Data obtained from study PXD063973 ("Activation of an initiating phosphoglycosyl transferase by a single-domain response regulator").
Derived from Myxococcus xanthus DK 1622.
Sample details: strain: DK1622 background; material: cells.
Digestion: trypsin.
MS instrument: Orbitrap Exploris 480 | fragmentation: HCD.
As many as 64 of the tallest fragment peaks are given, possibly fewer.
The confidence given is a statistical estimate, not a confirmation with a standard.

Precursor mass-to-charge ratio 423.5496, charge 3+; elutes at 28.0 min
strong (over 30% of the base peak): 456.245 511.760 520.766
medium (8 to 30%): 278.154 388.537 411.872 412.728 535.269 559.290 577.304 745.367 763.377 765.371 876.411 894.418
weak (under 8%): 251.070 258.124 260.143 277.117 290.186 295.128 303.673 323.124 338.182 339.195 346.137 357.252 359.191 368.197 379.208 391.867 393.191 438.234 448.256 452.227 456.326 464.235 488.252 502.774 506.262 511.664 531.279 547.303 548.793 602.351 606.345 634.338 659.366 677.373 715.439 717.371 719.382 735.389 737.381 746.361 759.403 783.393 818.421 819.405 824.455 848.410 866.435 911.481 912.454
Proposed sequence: DLESFK[Methyl]AWMK
Certainty: fairly high, 90%
Mods: methylation on K6
Share of listed intensity explained: 59%
Cleavages seen: 8 of 9
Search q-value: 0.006
Precursor neutral mass: 1267.627 Da
Residues whose order the peaks leave open: M9-K10
Identified fragments: y2 at 278.154, y3 at 464.235, y4 at 535.269, y5++ at 339.195, y6 at 824.455, y6++ at 412.728, y7 at 911.481, y7++ at 456.245, y8++ at 520.766, y9++ at 577.304, y2-H2O at 260.143, y8-H2O++ at 511.760, int AW at 258.124, int FK[Methyl] at 290.186, int SFK[Methyl]A at 448.256, int ESFK[Methyl] at 506.262, int FK[Methyl]AW at 547.303